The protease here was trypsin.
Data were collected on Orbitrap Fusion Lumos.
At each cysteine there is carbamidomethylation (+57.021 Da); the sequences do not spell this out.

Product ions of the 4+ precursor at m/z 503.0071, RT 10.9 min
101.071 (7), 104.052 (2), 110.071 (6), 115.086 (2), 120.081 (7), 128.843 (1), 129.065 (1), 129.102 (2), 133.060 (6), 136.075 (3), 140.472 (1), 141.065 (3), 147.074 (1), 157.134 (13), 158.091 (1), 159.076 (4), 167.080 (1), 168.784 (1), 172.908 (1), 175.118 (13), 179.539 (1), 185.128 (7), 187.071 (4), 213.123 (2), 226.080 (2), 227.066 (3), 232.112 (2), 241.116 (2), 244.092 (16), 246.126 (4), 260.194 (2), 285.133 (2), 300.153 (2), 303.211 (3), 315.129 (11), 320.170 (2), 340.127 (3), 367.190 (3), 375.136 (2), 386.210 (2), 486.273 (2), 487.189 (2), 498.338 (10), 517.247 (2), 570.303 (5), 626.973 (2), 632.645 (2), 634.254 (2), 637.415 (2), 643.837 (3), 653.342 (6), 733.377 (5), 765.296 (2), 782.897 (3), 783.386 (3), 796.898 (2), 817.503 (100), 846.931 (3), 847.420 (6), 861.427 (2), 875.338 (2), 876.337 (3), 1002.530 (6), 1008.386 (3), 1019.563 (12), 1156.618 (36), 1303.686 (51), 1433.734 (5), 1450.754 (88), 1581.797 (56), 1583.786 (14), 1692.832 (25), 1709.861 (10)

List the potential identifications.
IADQMFFHSDYRPLIR
Match confidence: 0.99

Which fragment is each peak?
101.07: Imm-Q, 104.05: Imm-M, 110.07: Imm-H, 120.08: Imm-F, 136.08: Imm-Y, 157.13: a2, 158.09: y1-NH3, 159.08: AD-CO internal, 175.12: y1, 185.13: b2, 187.07: AD internal, 244.09: DQ internal, 285.13: FH internal, 300.15: b3, 315.13: ADQ internal, 320.17: YR internal, 340.13: HSD internal, 386.21: y9(3+), 487.19: FHSD internal, 498.34: y4, 570.30: y9-NH3(2+), 632.65: y15(3+), 637.42: y5-NH3, 643.84: y10-NH3(2+), 817.50: y6, 1002.53: y8-NH3, 1019.56: y8, 1156.62: y9, 1303.69: y10, 1433.73: y11-NH3, 1450.75: y11, 1581.80: y12, 1692.83: y13-NH3, 1709.86: y13

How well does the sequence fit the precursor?
Since the calculated m/z is 503.0070, the error works out to +0.2 ppm.

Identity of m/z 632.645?
m/z 632.645 is assigned as y15(3+), that is, the last 15 residues (ADQMFFHSDYRPLIR), charge 3+.

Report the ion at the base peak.
m/z 817.503 is y6: the last 6 residues (YRPLIR), charge 1+.